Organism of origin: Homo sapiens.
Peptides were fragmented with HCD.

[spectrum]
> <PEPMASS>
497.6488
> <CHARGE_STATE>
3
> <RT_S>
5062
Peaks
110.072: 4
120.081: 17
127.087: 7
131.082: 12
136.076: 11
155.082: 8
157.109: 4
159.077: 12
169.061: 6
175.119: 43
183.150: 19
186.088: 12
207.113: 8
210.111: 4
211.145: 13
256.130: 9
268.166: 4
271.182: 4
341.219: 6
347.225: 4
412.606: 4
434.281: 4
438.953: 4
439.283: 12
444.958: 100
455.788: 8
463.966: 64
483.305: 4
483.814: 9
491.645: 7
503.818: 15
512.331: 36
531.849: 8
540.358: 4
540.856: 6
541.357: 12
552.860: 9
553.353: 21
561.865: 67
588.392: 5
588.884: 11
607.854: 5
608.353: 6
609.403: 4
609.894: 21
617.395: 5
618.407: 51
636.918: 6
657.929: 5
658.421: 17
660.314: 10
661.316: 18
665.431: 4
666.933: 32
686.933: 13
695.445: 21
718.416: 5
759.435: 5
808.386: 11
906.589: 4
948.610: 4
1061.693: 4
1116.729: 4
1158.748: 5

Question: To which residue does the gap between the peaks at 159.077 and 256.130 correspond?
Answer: A gap of 97.053 fits proline (P), residue mass 97.053.

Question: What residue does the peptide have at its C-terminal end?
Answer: Arginine, symbol R.

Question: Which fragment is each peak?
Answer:
175.119 → y1 +R
541.357 → y4 +PLR
271.182 → y4(2+)
455.788 → y7(2+) +NRV
512.331 → y8(2+) +L
561.865 → y9(2+) +V
618.407 → y10(2+) +L
412.606 → y10(3+)
666.933 → y11(2+) +P
444.958 → y11(3+)
695.445 → y12(2+) +G
463.966 → y12(3+)
159.077 → b2 +TG
256.130 → b3 +P
157.109 → y1-H2O
503.818 → y8-NH3(2+)
553.353 → y9-NH3(2+)
609.894 → y10-NH3(2+)
658.421 → y11-NH3(2+)
686.933 → y12-NH3(2+)
131.082 → a2
491.645 → p-H2O(3+)
127.087 → internal GP-CO
155.082 → internal GP
183.150 → internal PL-CO
211.145 → internal PL
268.166 → internal GPL
483.305 → internal VLNR

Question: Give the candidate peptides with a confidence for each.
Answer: TGPLVLNRVPLRR
Certainty: almost certain, 99%
Close rivals: n/a